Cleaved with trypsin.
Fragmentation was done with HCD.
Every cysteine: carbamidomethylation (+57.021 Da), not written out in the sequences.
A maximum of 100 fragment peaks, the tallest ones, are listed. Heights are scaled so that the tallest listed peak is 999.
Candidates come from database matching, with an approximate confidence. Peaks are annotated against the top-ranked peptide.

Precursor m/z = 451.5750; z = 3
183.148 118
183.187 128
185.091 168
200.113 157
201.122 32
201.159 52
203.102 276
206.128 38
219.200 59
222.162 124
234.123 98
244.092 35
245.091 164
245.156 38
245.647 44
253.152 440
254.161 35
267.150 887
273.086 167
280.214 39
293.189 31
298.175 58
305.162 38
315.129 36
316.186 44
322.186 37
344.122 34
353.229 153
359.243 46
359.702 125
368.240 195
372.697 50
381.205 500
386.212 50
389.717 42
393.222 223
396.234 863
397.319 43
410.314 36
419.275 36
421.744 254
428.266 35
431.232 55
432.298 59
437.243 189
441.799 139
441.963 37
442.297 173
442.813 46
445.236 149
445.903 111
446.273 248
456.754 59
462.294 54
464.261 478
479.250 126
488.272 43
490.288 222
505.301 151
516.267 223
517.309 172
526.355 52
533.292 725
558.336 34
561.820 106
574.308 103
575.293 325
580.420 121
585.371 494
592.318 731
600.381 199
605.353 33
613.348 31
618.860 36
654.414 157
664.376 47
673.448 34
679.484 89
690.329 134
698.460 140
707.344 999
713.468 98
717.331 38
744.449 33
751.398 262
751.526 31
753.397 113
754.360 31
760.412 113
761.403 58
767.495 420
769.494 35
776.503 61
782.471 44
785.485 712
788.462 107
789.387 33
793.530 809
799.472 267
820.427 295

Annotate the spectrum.
322.186 y2 +FR, 393.222 y3 +A, 464.261 y4 +A, 592.318 y5 +Q, 707.344 y6 +D, 820.427 y7 +L, 479.250 y8(2+) +H, 200.113 b1 +[Carbamyl]-R, 396.234 b3 +PV, 533.292 b4 +H, 267.150 b4(2+), 761.403 b6 +LD, 381.205 b6(2+), 445.236 b7(2+) +Q, 516.267 b9(2+) +AA, 305.162 y2-NH3, 575.293 y5-NH3, 368.240 a3, 505.301 a4, 445.903 precursor-NH3(3+), 244.092 int. DQ, 315.129 int. DQA

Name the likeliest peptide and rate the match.
[Carbamyl]-RPVHLDQAAFR
Assignment confidence: 99%

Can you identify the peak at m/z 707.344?
The signal at m/z 707.344 is annotated y6: the last 6 residues (DQAAFR), charge 1+.